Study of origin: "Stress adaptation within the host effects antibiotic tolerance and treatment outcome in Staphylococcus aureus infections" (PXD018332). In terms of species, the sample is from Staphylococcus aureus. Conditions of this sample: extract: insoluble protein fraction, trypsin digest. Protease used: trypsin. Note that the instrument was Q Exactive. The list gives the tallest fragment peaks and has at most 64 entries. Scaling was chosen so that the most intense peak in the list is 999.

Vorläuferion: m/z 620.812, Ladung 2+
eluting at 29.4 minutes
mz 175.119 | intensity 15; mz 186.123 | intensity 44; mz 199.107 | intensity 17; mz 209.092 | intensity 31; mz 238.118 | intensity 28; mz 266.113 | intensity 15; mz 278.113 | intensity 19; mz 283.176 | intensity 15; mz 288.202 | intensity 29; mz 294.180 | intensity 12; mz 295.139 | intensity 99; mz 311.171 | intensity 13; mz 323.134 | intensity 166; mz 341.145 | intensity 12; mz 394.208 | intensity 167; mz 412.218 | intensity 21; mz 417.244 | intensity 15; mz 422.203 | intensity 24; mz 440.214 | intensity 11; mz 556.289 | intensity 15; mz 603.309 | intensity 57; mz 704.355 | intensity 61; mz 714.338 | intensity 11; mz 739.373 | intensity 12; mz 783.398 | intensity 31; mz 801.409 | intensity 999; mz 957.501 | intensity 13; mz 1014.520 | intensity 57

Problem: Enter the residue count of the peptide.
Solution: 12 residues in total.

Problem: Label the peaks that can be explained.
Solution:
  175.119 y1 +R
  288.202 y2 +I
  417.244 y3 +E
  603.309 y5 +GE
  704.355 y6 +T
  801.409 y7 +P
  957.501 y9 +GV
  1014.520 y10 +G
  556.289 y11(2+) +P
  341.145 b4
  440.214 b5 +V
  783.398 y7-H2O
  209.092 b2-H2O
  266.113 b3-H2O
  323.134 b4-H2O
  422.203 b5-H2O
  199.107 a2
  412.218 a5
  311.171 int. PGGV

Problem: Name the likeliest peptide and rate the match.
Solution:
* EPGGVPTGEEIR 0.99

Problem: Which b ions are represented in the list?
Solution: b4 and b5.

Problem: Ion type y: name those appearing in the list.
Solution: y1, y2, y3, y5, y6, y7, y9, y10 and y11.

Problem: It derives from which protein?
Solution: Thymidylate kinase (tmk, P65248), residues 37 to 48.